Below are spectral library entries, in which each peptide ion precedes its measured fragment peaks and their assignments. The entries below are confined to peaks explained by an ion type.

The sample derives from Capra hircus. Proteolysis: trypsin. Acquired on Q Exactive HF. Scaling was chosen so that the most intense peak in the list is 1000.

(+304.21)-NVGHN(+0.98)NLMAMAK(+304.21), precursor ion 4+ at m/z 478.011
104.053/409 = immonium M
110.071/313 = immonium H
167.093/22 = internal GH-CO
175.090/51 = internal MA-CO
195.088/23 = internal GH
203.085/23 = internal MA
226.161/11 = y1++
230.076/17 = internal N(+0.98)N
253.093/21 = internal HN(+0.98)
261.680/23 = y2++
305.208/48 = intact tag
343.159/12 = internal N(+0.98)NL
356.705/130 = b4++
367.134/23 = internal HN(+0.98)N
405.214/15 = b5-H2O++
405.708/13 = b5-NH3++
414.217/420 = b5++
419.250/98 = b1
451.314/271 = y1
462.238/60 = b6-H2O++
462.726/92 = b6-NH3++
471.238/1000 = b6++
490.323/17 = a2
518.320/58 = b2
518.782/21 = b7-H2O++
522.351/196 = y2
527.781/268 = b7++
575.340/145 = b3
628.819/16 = b9++
653.391/23 = y3
684.404/12 = a4
712.396/25 = b4
827.424/16 = b5
941.473/21 = b6
Confidence in the match: highly likely
Also possible: (+304.21)-NVGHNN(+0.98)LMAMAK(+304.21) (less likely)

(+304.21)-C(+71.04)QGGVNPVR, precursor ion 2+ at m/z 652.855
112.087/168 = immonium R-NH3
158.092/238 = y1-NH3
175.119/1000 = y1
354.214/712 = y3-NH3
371.242/367 = y3
451.258/140 = a1
468.256/360 = y4-NH3
479.256/387 = b1
485.284/230 = y4
641.370/129 = y6
664.349/111 = b3
698.397/342 = y7
721.359/467 = b4
809.435/151 = y8-NH3
820.431/208 = b5
826.447/495 = y8
934.462/411 = b6
Confidence in the match: highly likely